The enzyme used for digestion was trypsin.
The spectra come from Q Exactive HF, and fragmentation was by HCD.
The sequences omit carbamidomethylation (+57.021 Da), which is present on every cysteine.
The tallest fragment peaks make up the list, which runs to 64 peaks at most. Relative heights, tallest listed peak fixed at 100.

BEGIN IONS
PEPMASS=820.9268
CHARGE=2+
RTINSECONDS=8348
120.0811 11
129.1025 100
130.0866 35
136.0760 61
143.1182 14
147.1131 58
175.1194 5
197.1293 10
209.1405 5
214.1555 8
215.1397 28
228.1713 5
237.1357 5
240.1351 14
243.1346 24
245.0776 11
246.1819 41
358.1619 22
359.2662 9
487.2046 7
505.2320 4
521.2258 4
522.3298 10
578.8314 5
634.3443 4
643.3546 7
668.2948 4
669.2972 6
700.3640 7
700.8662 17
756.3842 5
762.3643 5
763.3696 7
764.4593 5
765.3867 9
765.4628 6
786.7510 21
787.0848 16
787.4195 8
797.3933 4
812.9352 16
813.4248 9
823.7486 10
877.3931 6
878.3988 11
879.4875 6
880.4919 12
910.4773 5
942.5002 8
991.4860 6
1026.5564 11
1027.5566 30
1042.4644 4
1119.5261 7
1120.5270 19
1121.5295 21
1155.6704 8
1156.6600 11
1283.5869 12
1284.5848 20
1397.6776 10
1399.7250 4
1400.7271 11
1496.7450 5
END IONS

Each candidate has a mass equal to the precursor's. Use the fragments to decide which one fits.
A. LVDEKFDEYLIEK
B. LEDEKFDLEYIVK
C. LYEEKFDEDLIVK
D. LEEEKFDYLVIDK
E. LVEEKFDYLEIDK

B fits best.

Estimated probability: 99%
Peaks accounted for:
120.0811  F immonium
129.1025  y1-H2O
130.0866  y1-NH3
136.0760  Y immonium
147.1131  y1
215.1397  a2
228.1713  y2-H2O
243.1346  b2
246.1819  y2
358.1619  b3
359.2662  y3
487.2046  b4
505.2320  int(FDLE)
521.2258  int(DLEY)
522.3298  y4
634.3443  y5-NH3
762.3643  b6
764.4593  y6
877.3931  b7
879.4875  y7
1026.5564  y8
1119.5261  b9